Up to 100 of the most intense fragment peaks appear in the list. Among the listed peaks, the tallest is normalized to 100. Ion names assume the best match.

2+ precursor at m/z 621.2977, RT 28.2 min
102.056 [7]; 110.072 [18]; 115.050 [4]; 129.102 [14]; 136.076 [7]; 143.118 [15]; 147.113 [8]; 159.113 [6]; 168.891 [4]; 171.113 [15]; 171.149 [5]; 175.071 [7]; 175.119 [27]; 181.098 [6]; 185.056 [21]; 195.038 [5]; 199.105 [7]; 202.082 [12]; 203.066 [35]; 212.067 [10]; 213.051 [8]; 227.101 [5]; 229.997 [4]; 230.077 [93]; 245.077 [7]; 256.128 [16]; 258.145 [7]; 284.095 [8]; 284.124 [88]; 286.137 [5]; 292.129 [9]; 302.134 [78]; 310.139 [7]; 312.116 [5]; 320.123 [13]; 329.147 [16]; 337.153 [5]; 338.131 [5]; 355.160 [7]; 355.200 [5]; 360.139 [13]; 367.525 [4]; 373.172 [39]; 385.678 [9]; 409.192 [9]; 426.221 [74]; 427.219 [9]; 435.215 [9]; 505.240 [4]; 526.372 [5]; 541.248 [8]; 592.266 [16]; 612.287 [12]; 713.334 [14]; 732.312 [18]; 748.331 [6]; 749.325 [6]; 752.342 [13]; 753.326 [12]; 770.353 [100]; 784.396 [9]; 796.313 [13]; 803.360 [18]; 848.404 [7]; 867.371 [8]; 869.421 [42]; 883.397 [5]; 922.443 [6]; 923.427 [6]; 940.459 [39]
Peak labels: 175.119 y1 +R, 426.221 y3 +HN, 541.248 y4 +D, 612.287 y5 +A, 713.334 y6 +T, 770.353 y7 +G, 385.678 y7++, 869.421 y8 +V, 435.215 y8++, 940.459 y9 +A, 203.066 b2 +DS, 302.134 b3 +V, 373.172 b4 +A, 409.192 y3-NH3, 752.342 y7-H2O, 753.326 y7-NH3, 922.443 y9-H2O, 923.427 y9-NH3, 185.056 b2-H2O, 284.124 b3-H2O, 355.160 b4-H2O, 175.071 a2, 143.118 int VA-CO, 171.113 int VA, 258.145 int SVA, 110.072 H immonium
Top hit: DSVAVGTADHNR - 0.99
Modifications: none | Matched intensity: 61% | Bond coverage: 9 of 11 | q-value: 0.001 | Stretches of unproven order: D1-S2, H10-N11

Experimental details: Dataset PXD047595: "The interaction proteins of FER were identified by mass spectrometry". The sample was obtained from Arabidopsis thaliana. Immunoprecipitation-mass spectrometry was used to identify proteins interacting with the receptor-like kinase FERONIA in Arabidopsis, using FER-GFP transgenic plants. A control pull-down was compared with FER-GFP pull-downs at 0 h and 6 h. Proteins were proteolysed with trypsin. Note that the data were acquired on Q Exactive Plus with HCD fragmentation.